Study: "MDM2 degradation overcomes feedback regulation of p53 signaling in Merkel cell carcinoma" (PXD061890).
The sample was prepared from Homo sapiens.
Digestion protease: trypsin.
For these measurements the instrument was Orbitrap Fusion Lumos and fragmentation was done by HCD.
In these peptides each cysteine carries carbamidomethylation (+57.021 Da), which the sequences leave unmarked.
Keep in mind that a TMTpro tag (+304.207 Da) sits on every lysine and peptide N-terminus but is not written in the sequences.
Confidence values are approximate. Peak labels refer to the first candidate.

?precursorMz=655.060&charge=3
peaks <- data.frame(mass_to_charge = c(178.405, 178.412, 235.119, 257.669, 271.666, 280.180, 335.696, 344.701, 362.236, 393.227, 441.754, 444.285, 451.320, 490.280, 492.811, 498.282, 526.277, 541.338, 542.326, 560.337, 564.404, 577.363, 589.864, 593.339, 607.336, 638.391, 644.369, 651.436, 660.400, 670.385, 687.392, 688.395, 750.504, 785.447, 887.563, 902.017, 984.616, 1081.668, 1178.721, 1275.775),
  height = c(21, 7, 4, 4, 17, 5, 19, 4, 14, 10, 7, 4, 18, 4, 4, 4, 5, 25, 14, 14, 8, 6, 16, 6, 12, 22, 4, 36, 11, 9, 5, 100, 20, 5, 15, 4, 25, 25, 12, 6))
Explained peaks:
235.119 → internal-PH
362.236 → b1
444.285 → y5^2+
451.320 → y1
492.811 → y6^2+
526.277 → internal-PPPPH
541.338 → y7^2+
542.326 → b3-H2O
560.337 → b3
564.404 → y2
589.864 → y8^2+
607.336 → b9^2+
638.391 → y9^2+
651.436 → y3
660.400 → a4
670.385 → b4-H2O
688.395 → b4
750.504 → y4
785.447 → b5
887.563 → y5
984.616 → y6
1081.668 → y7
1178.721 → y8
1275.775 → y9
Candidates:
1. GPTQPPPPHVSIK, 99%
Modifications: only the fixed ones
Chemical formula: C78[13C]14H149N19[15N]4O23
Intensity explained: 77%
Bonds covered: 11 of 12
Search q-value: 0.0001
Protein: Ras-responsive element-binding protein 1 (RREB1, Q92766)
Protein positions: 873-885
Protein's organism: Homo sapiens
Neutral mass: 1962.158 Da